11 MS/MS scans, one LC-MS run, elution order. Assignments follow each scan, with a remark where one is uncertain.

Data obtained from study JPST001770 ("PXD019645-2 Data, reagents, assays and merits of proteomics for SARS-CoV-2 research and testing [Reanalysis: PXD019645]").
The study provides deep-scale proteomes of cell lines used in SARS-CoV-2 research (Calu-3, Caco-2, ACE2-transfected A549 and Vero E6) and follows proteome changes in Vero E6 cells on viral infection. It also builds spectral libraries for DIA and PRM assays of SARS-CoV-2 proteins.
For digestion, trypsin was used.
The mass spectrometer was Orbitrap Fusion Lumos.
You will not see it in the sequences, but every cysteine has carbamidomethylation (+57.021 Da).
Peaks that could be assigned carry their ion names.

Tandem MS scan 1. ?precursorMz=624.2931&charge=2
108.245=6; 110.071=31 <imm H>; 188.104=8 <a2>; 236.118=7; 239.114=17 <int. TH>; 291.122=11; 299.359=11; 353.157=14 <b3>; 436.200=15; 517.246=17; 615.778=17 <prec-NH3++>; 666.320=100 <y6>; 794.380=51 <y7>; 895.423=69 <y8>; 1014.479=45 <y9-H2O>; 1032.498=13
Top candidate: NTHTQPGYSSR (0.90)
Matched intensity: 81% | Residues the ladder does not order: N1-H3, P6-R11

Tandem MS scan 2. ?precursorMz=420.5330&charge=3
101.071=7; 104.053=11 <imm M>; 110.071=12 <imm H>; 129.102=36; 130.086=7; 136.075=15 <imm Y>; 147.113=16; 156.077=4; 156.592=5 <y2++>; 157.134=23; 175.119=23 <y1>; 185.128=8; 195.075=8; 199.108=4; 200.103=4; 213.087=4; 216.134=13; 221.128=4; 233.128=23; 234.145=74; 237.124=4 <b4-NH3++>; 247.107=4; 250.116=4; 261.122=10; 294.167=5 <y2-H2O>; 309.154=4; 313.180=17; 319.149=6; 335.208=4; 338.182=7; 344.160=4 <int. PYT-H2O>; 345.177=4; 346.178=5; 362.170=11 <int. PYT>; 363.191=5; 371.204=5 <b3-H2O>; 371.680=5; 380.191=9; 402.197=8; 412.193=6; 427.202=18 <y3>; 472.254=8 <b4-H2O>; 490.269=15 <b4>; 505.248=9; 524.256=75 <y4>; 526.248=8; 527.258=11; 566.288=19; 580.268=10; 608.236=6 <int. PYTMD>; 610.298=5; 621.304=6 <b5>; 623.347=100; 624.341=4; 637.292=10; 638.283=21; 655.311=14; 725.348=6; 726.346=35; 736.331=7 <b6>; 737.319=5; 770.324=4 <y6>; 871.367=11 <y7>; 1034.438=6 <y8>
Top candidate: KPYTMDPDHR (0.99)
Matched intensity: 30% | Residues the ladder does not order: K1-P2

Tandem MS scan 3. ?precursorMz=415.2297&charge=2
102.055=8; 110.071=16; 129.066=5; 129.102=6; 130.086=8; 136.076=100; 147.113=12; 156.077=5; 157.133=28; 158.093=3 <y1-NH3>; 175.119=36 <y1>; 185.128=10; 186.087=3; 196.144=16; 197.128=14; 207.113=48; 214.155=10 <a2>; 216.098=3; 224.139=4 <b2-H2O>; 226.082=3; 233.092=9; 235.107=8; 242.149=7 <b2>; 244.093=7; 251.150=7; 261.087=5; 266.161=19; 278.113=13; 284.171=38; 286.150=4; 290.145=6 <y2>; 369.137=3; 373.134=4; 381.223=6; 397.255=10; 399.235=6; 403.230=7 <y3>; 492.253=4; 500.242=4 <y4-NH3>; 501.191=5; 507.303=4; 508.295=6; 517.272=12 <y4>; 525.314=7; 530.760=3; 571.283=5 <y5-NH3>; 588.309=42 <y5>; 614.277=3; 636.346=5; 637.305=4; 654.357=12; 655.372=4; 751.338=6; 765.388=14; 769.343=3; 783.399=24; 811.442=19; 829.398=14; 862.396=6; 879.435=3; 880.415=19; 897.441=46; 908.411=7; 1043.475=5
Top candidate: QIANIDR (0.99)
Matched intensity: 17% | Residues the ladder does not order: Q1-I2

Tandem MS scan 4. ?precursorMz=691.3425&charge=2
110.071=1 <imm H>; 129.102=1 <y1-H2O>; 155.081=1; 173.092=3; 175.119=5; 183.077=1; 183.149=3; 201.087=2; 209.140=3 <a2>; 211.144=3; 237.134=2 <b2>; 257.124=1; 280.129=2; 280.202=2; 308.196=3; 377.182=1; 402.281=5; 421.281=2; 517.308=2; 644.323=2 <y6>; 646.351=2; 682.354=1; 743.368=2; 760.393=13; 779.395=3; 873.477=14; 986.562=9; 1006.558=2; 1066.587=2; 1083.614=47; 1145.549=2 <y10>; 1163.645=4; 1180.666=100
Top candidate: HVVCLEPDDVAK (0.60)

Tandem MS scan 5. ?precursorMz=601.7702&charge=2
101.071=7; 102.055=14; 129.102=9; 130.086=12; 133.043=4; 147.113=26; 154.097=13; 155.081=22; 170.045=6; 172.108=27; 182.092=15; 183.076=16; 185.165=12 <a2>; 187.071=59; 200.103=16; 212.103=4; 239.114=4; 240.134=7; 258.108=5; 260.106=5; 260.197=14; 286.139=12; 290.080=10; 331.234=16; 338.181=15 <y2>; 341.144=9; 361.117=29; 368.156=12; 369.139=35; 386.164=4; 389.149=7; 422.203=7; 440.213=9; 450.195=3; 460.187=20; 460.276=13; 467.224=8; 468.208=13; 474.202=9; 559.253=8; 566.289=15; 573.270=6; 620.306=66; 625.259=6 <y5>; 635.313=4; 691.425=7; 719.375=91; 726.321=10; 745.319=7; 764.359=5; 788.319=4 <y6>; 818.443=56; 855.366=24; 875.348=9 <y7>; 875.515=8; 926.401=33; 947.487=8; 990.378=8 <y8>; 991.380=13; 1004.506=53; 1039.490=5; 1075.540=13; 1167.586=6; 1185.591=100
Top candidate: VLDSYGDDYR (0.90)
Matched intensity: 5% | Residues the ladder does not order: V1-L2, G6-D8, Y9-R10

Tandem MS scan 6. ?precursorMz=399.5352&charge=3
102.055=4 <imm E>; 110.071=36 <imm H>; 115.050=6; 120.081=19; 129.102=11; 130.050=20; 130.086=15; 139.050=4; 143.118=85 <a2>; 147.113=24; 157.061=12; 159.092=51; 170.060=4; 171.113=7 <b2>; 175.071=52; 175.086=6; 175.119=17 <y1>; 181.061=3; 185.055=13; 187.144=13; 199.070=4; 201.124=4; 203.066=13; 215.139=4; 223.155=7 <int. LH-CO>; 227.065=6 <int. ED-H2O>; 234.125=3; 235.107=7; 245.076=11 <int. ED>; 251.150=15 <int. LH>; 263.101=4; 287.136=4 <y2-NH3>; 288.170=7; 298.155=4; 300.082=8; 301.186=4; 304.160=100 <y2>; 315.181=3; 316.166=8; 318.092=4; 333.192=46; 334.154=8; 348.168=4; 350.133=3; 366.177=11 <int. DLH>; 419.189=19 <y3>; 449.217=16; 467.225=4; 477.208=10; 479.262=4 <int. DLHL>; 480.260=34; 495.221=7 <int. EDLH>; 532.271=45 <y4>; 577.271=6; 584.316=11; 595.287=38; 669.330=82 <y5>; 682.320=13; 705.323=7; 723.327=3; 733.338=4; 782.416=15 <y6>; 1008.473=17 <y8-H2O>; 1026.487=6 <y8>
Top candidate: GLEDLHLDER (0.99)
Matched intensity: 48% | Residues the ladder does not order: G1-L2, E3-D4

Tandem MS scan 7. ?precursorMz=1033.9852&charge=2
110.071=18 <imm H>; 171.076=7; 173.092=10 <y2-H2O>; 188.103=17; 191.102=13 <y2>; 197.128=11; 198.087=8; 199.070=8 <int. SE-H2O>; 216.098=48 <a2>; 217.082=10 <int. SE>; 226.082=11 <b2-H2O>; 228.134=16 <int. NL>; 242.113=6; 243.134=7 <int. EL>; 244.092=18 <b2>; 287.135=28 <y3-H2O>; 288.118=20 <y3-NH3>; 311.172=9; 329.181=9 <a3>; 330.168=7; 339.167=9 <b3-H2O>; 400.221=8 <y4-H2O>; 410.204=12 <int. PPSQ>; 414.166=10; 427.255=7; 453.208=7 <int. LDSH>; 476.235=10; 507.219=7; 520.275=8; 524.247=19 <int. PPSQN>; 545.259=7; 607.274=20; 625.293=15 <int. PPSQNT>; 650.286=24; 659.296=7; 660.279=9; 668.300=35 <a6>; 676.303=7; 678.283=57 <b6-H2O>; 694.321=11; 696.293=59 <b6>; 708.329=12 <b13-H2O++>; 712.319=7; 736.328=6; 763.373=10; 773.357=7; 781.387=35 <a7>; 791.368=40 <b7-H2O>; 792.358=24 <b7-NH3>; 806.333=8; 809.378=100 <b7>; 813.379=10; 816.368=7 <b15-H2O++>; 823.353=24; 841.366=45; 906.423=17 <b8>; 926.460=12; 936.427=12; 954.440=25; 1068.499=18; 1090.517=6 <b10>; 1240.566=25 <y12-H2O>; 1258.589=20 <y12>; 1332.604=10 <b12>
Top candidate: ENLDSHLPPSQNTSELNTA (0.90)
Matched intensity: 66% | Residues the ladder does not order: E1-N2, L3-H6, P9-S10, Q11-N12, T13-N17, T18-A19

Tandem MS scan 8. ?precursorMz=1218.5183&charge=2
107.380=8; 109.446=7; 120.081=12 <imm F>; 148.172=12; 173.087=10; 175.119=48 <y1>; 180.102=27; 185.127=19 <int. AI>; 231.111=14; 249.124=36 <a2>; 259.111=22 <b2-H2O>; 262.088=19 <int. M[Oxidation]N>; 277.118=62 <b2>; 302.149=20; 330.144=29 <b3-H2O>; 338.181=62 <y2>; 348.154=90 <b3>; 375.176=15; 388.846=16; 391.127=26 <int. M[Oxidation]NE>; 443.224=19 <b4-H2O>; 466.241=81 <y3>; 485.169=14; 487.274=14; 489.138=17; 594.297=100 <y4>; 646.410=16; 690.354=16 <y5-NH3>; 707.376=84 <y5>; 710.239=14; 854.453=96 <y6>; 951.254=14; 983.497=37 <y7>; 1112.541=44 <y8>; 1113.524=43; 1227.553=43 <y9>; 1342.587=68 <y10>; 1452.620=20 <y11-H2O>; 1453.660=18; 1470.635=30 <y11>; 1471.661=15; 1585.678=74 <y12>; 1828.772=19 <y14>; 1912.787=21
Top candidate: EFAIM[Oxidation]NEDQDDEEFLQQYR (0.99)
Matched intensity: 79% | Residues the ladder does not order: E1-F2, I4-M5, N6-E7

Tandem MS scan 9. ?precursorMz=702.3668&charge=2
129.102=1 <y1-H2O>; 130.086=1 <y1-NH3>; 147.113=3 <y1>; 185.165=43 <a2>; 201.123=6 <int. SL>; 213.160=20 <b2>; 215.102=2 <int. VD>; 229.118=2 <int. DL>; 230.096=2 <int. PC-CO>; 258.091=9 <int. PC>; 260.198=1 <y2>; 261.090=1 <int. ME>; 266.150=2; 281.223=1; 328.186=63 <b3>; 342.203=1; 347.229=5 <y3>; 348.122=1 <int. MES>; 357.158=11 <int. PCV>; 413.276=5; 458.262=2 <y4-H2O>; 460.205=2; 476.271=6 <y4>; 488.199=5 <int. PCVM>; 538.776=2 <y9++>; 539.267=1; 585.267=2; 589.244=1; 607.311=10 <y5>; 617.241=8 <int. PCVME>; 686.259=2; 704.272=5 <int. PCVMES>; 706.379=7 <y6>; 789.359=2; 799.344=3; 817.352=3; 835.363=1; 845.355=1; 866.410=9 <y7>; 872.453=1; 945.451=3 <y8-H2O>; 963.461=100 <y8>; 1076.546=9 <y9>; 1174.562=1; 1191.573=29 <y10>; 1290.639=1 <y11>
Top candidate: LVDLPCVMESLK (0.99)
Matched intensity: 92% | Residues the ladder does not order: none

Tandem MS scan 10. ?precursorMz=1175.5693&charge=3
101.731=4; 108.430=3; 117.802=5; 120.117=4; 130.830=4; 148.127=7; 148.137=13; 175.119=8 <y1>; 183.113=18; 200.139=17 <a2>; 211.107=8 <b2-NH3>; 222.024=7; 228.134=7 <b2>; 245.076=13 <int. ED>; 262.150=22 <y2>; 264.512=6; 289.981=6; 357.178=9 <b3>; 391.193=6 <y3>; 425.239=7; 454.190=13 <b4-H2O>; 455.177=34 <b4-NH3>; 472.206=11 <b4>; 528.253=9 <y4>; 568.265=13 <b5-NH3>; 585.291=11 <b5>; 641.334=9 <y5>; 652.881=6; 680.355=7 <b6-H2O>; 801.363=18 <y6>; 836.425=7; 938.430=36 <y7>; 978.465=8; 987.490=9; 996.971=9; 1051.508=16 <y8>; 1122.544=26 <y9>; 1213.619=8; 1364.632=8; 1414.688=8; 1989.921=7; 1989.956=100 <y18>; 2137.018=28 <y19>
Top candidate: QVEDLLTAACSSIFPGAGTNQELALHCLHESR (0.90)
Matched intensity: 73% | Residues the ladder does not order: Q1-V2, L6-I13, P15-L23

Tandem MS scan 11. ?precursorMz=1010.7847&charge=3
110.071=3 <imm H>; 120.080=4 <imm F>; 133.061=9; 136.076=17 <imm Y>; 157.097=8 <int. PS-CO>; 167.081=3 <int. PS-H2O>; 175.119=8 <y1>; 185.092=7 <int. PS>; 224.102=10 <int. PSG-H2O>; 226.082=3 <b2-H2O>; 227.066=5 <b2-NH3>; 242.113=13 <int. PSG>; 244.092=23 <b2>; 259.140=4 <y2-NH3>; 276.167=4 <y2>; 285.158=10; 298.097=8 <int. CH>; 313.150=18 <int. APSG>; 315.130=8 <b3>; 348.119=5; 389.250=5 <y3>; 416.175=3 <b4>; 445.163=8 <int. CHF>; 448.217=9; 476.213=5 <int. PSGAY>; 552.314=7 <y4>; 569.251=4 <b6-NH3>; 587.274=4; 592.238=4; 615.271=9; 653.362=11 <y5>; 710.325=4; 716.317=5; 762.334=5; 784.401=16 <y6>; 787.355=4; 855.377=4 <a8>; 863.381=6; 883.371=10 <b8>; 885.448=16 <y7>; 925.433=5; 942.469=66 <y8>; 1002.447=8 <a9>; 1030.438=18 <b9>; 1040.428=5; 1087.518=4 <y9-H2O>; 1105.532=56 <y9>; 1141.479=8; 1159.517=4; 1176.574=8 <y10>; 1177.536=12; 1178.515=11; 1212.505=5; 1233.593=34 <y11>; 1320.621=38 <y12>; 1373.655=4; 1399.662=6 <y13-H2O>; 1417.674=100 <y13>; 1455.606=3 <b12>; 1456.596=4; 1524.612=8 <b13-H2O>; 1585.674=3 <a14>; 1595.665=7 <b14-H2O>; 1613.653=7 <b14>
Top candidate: DQATGICHFFYDSAPSGAYGTMTYLTR (0.99)
Matched intensity: 82% | Residues the ladder does not order: D1-Q2, G5-H8, F10-D12, S13-A14